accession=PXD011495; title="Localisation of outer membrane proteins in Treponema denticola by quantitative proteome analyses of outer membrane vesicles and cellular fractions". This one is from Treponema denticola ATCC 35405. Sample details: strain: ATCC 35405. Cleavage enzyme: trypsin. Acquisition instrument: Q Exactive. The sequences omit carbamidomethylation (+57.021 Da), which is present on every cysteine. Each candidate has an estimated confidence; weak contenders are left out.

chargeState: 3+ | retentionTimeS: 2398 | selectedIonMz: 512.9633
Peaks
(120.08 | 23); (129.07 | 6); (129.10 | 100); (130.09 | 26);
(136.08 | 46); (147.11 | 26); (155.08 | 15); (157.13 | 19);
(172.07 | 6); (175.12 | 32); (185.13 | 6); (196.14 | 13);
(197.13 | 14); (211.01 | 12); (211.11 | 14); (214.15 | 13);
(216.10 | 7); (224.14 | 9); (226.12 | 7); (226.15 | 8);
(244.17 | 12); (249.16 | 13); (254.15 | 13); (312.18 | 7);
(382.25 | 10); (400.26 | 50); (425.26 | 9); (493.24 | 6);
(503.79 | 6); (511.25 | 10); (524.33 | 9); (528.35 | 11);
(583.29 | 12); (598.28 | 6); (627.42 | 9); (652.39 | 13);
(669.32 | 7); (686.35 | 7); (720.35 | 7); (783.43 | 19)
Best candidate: LD[Dehydrated]GKDSAQIVKPGVK
Estimated confidence: 85%
Runners-up: another sequence or form (15%)
Modified residues: dehydration on D2; Molecular formula: C68H117N19O21; Calculated mass: 1535.8671 Da; Precursor mass error: +0.6 ppm; Cleavages seen: 8 of 14; Protein: ABC transporter, periplasmic substrate-binding protein (TDE_0386, Q73QQ7); Location: 287-301; Taxon: Treponema denticola
Fragment matches: 129.10: y1-H2O; 130.09: y1-NH3; 147.11: y1; 211.11: b2; 254.15: internal-PGV; 382.25: y4-H2O; 400.26: y4; 493.24: b5-H2O; 511.25: b5; 528.35: y5; 598.28: b6; 627.42: y6; 669.32: b7